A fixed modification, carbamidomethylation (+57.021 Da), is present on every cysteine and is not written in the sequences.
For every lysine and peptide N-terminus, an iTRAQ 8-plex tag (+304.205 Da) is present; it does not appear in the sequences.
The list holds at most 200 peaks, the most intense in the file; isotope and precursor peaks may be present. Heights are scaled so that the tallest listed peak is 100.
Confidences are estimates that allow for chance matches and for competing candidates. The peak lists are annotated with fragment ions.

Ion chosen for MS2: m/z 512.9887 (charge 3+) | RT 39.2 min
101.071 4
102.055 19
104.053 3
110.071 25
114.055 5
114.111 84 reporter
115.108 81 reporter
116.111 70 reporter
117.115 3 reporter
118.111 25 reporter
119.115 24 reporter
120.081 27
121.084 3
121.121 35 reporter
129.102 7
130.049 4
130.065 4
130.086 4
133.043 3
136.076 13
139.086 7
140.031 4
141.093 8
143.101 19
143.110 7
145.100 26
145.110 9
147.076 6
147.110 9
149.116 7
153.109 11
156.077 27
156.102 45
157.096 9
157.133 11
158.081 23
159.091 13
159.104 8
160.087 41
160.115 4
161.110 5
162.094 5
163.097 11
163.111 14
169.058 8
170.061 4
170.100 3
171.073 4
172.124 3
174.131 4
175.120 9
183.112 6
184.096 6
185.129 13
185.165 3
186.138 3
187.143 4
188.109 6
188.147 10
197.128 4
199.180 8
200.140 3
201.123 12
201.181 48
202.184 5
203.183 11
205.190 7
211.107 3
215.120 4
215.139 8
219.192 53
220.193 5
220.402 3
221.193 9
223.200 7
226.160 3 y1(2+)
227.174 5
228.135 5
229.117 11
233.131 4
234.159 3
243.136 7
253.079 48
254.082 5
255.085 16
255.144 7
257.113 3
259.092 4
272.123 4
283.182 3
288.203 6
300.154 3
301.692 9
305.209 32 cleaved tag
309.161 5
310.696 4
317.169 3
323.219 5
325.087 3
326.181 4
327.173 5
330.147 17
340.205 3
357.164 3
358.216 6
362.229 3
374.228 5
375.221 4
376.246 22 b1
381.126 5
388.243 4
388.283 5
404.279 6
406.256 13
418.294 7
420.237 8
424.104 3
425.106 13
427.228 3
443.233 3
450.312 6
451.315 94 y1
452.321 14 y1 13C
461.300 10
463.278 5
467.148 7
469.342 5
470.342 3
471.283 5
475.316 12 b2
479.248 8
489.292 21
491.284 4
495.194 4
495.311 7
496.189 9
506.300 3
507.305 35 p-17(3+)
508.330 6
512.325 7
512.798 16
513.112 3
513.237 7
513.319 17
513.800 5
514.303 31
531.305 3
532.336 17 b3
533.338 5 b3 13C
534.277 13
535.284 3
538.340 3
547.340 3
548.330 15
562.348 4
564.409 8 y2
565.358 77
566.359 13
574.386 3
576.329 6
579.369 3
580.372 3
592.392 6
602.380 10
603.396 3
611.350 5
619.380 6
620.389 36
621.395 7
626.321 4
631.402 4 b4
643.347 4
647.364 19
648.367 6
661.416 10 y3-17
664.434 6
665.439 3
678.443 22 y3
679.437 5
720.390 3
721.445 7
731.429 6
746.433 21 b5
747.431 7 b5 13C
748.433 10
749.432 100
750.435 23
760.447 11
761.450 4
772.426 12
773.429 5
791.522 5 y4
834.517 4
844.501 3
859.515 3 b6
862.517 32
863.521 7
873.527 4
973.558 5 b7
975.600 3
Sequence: AVGVDLNLK
Confidence: 99%
PTMs: only the fixed ones | Chemical formula: C55[13C]14H121N17[15N]2O19 | Share of listed intensity explained: 27% | Observed mass: 1535.944 Da

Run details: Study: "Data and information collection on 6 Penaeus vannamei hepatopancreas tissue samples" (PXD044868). The sample comes from Penaeus vannamei. The enzyme used for digestion was trypsin. The measurements were made on Q Exactive HF.